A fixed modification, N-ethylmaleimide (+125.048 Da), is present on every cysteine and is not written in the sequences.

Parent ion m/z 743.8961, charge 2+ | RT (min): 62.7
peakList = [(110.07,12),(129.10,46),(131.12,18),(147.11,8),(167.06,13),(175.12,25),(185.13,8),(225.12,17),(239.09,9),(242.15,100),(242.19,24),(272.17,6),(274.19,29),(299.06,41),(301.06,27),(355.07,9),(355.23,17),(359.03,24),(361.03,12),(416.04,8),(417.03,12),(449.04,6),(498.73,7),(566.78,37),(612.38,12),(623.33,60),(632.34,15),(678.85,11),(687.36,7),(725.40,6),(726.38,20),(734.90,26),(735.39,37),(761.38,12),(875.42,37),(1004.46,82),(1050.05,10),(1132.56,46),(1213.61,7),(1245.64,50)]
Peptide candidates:
  LQLKENETQEVR - almost certain
Modifications: none
Elemental formula: C62H107N19O23
Monoisotopic mass: 1485.7787 Da
Precursor mass error: -0.7 ppm
Bonds covered: 9 of 11
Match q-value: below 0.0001
Source protein: non-specific serine/threonine protein kinase (sti, M9PI41)
Location: 732-743
Organism: Drosophila melanogaster
Observed mass: 1485.778 Da
Residues whose order the peaks leave open: T8-E10
Assignments: b2+ (242.15), y8+ (1004.46), y10++ (623.33), y10+ (1245.64), y9+ (1132.56), y7+ (875.42), p-NH3++ (735.39), y9++ (566.78), y2+ (274.19), p-H2O++ (734.90), y1+ (175.12), LK internal (242.19), b2-NH3+ (225.12), b3+ (355.23), y5+ (632.34), y6+ (761.38), b5+ (612.38), y11-NH3++ (678.85), y11++ (687.36), b10+ (1213.61)

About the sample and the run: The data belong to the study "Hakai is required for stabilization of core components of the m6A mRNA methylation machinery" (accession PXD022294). Sample origin: Drosophila melanogaster. Conditions of this sample: strain: S2R+; material: cells; genotype: control knockdown (lacZ dsRNA). Peptides were generated by digestion with trypsin. Fragmentation was carried out by HCD, with Q Exactive Plus as the instrument.